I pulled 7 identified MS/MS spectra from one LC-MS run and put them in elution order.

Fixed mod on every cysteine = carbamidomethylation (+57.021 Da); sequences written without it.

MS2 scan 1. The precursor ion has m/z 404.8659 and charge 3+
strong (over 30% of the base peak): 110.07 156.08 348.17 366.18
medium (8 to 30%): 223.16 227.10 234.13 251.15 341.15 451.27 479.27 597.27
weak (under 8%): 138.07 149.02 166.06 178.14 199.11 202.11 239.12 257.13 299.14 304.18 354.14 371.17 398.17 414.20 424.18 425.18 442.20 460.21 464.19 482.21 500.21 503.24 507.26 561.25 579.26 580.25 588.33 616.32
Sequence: HIDIHPENTH (confidence 99%)
Intensity explained: 87%; Bond coverage: 8 of 9; Order taken from the database: H1-I2
Fragment ions: 156.08: y1+ | 257.13: y2+ | 371.17: y3+ | 500.21: y4+ | 597.27: y5+ | 299.14: y5++ | 251.15: b2+ | 366.18: b3+ | 479.27: b4+ | 616.32: b5+ | 138.07: y1-H2O+ | 239.12: y2-H2O+ | 354.14: y3-NH3+ | 482.21: y4-H2O+ | 579.26: y5-H2O+ | 580.25: y5-NH3+ | 348.17: b3-H2O+ | 223.16: a2+ | 451.27: a4+ | 588.33: a5+ | 199.11: int. PE-CO | 227.10: int. PE | 341.15: int. PEN | 442.20: int. PENT | 110.07: imm H

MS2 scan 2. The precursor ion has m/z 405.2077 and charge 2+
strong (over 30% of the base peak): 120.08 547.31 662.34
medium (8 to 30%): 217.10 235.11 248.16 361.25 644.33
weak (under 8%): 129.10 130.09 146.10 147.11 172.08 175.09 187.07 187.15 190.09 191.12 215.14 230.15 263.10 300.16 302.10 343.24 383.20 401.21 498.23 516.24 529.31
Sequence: FDGELTK (confidence 99%)
Intensity explained: 86%; Bond coverage: 5 of 6; Order taken from the database: G3-E4
Fragment ions: 147.11: y1+ | 248.16: y2+ | 361.25: y3+ | 547.31: y5+ | 662.34: y6+ | 263.10: b2+ | 129.10: y1-H2O+ | 130.09: y1-NH3+ | 230.15: y2-H2O+ | 343.24: y3-H2O+ | 529.31: y5-H2O+ | 644.33: y6-H2O+ | 235.11: a2+ | 187.07: int. GE | 187.15: int. LT-CO | 215.14: int. LT | 300.16: int. GEL | 302.10: int. DGE | 401.21: int. GELT | 120.08: imm F

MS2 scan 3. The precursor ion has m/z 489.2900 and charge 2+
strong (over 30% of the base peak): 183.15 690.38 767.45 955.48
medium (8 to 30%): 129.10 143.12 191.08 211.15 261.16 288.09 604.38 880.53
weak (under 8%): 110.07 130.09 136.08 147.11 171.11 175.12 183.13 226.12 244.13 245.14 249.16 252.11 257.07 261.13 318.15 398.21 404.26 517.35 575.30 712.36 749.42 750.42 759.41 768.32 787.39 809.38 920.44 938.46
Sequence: PLYSIKEK (confidence 90%)
Intensity explained: 21%; Bond coverage: 2 of 7; Order taken from the database: P1-L2, Y3-E7
Fragment ions: 147.11: y1+ | 211.15: b2+ | 129.10: y1-H2O+ | 130.09: y1-NH3+ | 749.42: y6-H2O+ | 750.42: y6-NH3+ | 183.15: a2+ | 136.08: imm Y

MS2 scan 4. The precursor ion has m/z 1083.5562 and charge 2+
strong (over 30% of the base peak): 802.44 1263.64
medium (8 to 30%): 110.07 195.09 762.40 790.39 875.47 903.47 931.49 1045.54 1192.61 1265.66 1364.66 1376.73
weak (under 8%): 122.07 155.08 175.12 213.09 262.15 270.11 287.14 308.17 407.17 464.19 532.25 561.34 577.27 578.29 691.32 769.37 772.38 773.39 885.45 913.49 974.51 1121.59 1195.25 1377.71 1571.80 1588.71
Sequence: VGGIGPDGHIAFNEPGSSLVSR (confidence 90%)
Intensity explained: 82%; Bond coverage: 9 of 21; Order taken from the database: V1-H9, P15-S17, S18-V20
Fragment ions: 175.12: y1+ | 262.15: y2+ | 561.34: y5+ | 802.44: y8+ | 931.49: y9+ | 1045.54: y10+ | 1192.61: y11+ | 1263.64: y12+ | 1376.73: y13+ | 790.39: b9+ | 903.47: b10+ | 974.51: b11+ | 1121.59: b12+ | 1364.66: b14+ | 913.49: y9-H2O+ | 772.38: b9-H2O+ | 885.45: b10-H2O+ | 762.40: a9+ | 155.08: int. GP | 195.09: int. GH | 213.09: int. PD | 270.11: int. GPD | 308.17: int. GHI | 407.17: int. PDGH | 110.07: imm H

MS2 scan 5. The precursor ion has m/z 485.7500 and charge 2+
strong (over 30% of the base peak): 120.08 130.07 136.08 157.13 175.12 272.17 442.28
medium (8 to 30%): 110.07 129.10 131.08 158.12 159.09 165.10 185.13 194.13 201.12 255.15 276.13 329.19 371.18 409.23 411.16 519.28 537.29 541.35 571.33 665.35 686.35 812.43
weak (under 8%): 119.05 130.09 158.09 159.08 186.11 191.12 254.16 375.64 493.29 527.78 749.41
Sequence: SAFQQHPR (confidence 99%)
Intensity explained: 48%; Bond coverage: 6 of 7; Order taken from the database: S1-A2
Fragment ions: 175.12: y1+ | 272.17: y2+ | 409.23: y3+ | 537.29: y4+ | 665.35: y5+ | 812.43: y6+ | 159.08: b2+ | 158.09: y1-NH3+ | 254.16: y2-H2O+ | 255.15: y2-NH3+ | 519.28: y4-H2O+ | 131.08: a2+ | 276.13: int. FQ | 110.07: imm H | 120.08: imm F

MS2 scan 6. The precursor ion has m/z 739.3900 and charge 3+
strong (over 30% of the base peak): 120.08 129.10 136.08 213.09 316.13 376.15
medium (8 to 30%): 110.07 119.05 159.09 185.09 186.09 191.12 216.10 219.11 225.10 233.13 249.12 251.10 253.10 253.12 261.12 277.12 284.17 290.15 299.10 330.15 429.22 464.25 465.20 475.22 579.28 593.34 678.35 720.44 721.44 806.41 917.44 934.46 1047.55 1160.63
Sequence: [Carbamyl]-QVLQTKWELLQQVDTSTR (confidence 90%)
Intensity explained: 16%; Bond coverage: 7 of 17; Order taken from the database: Q1-E8, T15-R18
Fragment ions: 464.25: y4+ | 579.28: y5+ | 678.35: y6+ | 806.41: y7+ | 934.46: y8+ | 1047.55: y9+ | 1160.63: y10+ | 917.44: y8-NH3+ | 159.09: imm W

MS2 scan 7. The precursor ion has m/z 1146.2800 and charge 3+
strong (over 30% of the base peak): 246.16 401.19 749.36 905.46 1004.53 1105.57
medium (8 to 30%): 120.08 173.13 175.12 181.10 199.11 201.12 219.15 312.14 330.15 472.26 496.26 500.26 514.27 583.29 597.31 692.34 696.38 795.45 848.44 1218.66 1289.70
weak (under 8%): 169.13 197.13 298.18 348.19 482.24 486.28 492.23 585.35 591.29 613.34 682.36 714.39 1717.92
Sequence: [Acetyl]-TILANARFFDGELTKVPTMALTVGVGTVMDAR (confidence 85%); anything else (confidence 15%)
Intensity explained: 79%; Bond coverage: 14 of 31; Order taken from the database: T1-K15, V16-M19
Fragment ions: 175.12: y1+ | 246.16: y2+ | 181.10: y3++ | 492.23: y4+ | 591.29: y5+ | 692.34: y6+ | 749.36: y7+ | 848.44: y8+ | 905.46: y9+ | 1004.53: y10+ | 1105.57: y11+ | 1218.66: y12+ | 1289.70: y13+ | 1717.92: y17+ | 169.13: int. VP-CO | 173.13: int. TV-CO | 197.13: int. VP | 199.11: int. PT | 201.12: int. TV | 298.18: int. VPT | 312.14: int. PTM-H2O | 330.15: int. PTM | 401.19: int. PTMA | 514.27: int. PTMAL | 120.08: imm F

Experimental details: The sample was taken from Homo sapiens. Frag. method: HCD.